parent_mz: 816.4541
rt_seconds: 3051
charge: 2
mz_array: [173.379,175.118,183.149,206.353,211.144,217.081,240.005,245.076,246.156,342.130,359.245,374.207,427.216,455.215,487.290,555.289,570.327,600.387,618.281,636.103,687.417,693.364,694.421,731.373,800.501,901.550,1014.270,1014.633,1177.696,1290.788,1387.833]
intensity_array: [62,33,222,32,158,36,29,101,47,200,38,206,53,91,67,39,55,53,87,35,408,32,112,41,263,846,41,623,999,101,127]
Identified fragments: 1177.696: y10, 901.550: y8, 1014.633: y9, 687.417: y6, 800.501: y7, 183.149: internal-PI-28, 374.207: internal-PIY, 342.130: b3, 211.144: internal-PI, 1387.833: y12, 694.421: y12^2, 245.076: b2, 1290.788: y11, 455.215: b4, 618.281: b5, 487.290: internal-PIYL, 600.387: y5, 246.156: y2, 731.373: b6, 359.245: y3, 217.081: a2, 175.118: y1
ID: DEPIYLTISQLIAR (secure)
Modified residues: none; Molecular formula: C74H122N18O23; Theoretical neutral mass: 1630.8930 Da; Error: +0.4 ppm; Backbone bonds with an ion: 11 of 13; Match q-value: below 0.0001; Protein match: Leucine--tRNA ligase (leuS, A0A0D8FV22); Position in protein: 663-676; Taxon: Ferrimicrobium acidiphilum; Neutral mass: 1630.894 Da; Stretches of unproven order: D1-E2, Q10-L11

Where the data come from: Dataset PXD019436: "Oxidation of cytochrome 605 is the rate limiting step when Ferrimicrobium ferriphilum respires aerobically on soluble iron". Biological source: Ferrimicrobium acidiphilum DSM 19497. Conditions of this sample: strain: DSM 19497; material: cells. Protease used: trypsin. The instrument was Orbitrap Fusion, and the fragmentation method was HCD.